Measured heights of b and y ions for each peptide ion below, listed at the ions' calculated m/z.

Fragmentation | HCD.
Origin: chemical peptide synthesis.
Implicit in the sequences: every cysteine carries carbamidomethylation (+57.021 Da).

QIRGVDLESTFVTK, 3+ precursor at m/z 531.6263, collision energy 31
- 147.113[25] y1
- 248.160[40] y2
- 335.188[15] b6++
- 347.229[20] y3
- 391.730[3] b7++
- 494.297[20] y4
- 554.341[10] b5
- 595.345[22] y5
- 623.825[9] b11++
- 669.368[100] b6
- 682.377[98] y6
- 782.452[44] b7
- 811.420[51] y7
- 911.495[5] b8
- 924.504[8] y8

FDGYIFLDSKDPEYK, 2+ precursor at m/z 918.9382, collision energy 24
- 310.176[33] y2
- 320.124[8] b3
- 483.187[25] b4
- 536.271[100] y4
- 596.271[17] b5
- 651.298[8] y5
- 787.891[25] y13++
- 866.425[17] y7
- 981.452[25] y8
- 1094.536[17] y9
- 1241.605[33] y10
- 1301.605[42] b11
- 1354.689[8] y11

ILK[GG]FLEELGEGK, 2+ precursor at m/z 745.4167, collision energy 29
- 147.113[3] y1
- 204.134[18] y2
- 227.175[14] b2
- 333.177[5] y3
- 390.198[26] y4
- 469.313[48] b3
- 503.282[25] y5
- 616.382[11] b4
- 632.325[99] y6
- 688.875[41] y11++
- 729.466[6] b5
- 761.368[33] y7
- 858.508[4] b6
- 874.452[51] y8
- 987.551[4] b7
- 1021.520[100] y9
- 1100.635[4] b8
- 1157.656[2] b9
- 1263.658[35] y10
- 1286.699[3] b10
- 1376.742[3] y11

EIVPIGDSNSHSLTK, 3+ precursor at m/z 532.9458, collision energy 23
- 243.134[11] b2
- 342.202[4] b3
- 523.249[11] y10++
- 579.791[4] y11++
- 628.318[100] y12++
- 677.852[16] y13++
- 1045.491[1] y10

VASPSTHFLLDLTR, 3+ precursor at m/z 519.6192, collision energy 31
- 171.113[81] b2
- 175.119[19] y1
- 258.145[16] b3
- 276.167[11] y2
- 309.184[1] y5++
- 389.251[46] y3
- 504.278[43] y4
- 507.790[33] y8++
- 543.277[1] b6
- 558.314[21] y9++
- 601.830[24] y10++
- 617.362[44] y5
- 641.346[7] b12++
- 650.356[100] y11++
- 693.872[87] y12++
- 729.391[32] y13++
- 730.446[47] y6
- 877.514[67] y7
- 1014.573[29] y8
- 1115.621[9] y9
- 1202.653[12] y10
- 1299.706[2] y11

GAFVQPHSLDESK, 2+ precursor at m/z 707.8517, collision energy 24
- 147.113[3] y1
- 234.145[11] y2
- 276.134[37] b3
- 363.187[5] y3
- 375.203[34] b4
- 408.198[2] y7++
- 456.725[4] y8++
- 478.214[4] y4
- 503.261[14] b5
- 520.754[7] y9++
- 570.288[15] y10++
- 591.298[3] y5
- 600.314[1] b6
- 643.822[19] y11++
- 678.330[7] y6
- 679.341[2] y12++
- 737.373[4] b7
- 815.389[7] y7
- 824.405[1] b8
- 912.442[100] y8
- 937.489[2] b9
- 1040.501[17] y9
- 1052.516[5] b10
- 1139.569[8] y10
- 1181.559[8] b11
- 1268.591[3] b12
- 1286.638[2] y11